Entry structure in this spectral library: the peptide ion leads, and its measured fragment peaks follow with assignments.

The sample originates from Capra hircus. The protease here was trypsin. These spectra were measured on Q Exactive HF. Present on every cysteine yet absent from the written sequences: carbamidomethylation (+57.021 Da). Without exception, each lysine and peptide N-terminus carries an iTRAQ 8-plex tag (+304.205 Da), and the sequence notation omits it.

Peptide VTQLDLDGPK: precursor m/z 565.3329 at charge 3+
101.071 236 imm Q
110.071 174
127.087 166 internal GP-CO
129.066 47
129.103 52
136.076 48
139.086 143
141.092 213
143.107 62
145.100 173
147.109 335
149.117 103
153.108 232
155.082 67 internal GP
157.097 57
159.104 70
163.111 67
175.120 57
181.619 135
183.112 57
183.150 42
197.129 64
201.123 277 internal LD-CO
201.182 359
203.183 334
205.190 169
212.103 71 internal TQ-H2O
219.193 330
221.194 258
223.201 148
224.104 50
229.118 213 internal LD
230.114 214 internal TQ
244.162 107
252.674 45
274.687 539 y2++
294.192 41
303.196 63 y3++
304.223 69
305.208 417 tag ion
308.191 63
340.154 41
357.178 41
376.284 151 a1
403.278 55
404.277 999 b1
418.291 45
441.201 61
451.313 752 y1
458.225 42
461.304 84
463.280 48
487.313 365 b2-H2O
504.336 51
505.323 261 b2
522.351 84
548.370 333 y2
605.389 406 y3
615.371 155 b3-H2O
633.382 476 b3
702.406 67 y4-H2O
720.414 195 y4
746.469 90 b4
861.493 527 b5
Conf.: 0.99

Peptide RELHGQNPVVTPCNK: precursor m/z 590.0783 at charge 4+
110.071 141 imm H
133.043 39 imm C(cam)
139.086 22
141.093 24
141.103 20
145.101 33
147.109 51
149.116 28
159.103 19
163.111 20
169.133 83 internal PV-CO
197.128 33 internal PV
201.182 77
203.183 49
205.191 29
219.192 65
221.194 39
223.201 28
230.095 59 internal PC-CO
258.090 50 internal PC
305.208 42
305.520 19
323.220 25
333.199 39
342.530 35 b6+++
363.194 18 y3++
365.537 45
371.213 69
374.868 19
380.242 21
380.544 166 b7+++
381.207 25
406.754 62
411.724 94 y4++
412.895 90 b8+++
420.751 89 b4++
436.586 18
449.262 85 b5++
451.314 92 y1
457.777 41
499.294 81
512.793 18
513.291 175 b6++
547.802 60
548.312 32
556.315 117
561.308 47
561.802 112 b7-NH3++
562.290 52
565.357 100 y2
569.815 35
570.312 999 b7++
610.323 23 b8-NH3++
618.839 188 b8++
645.862 24
654.376 85
668.374 73 b9++
703.435 31 b3
725.389 86 y3
822.441 99 y4
840.495 43 b4
897.521 24 b5
1025.576 20 b6
1139.615 34 b7
Conf.: 0.99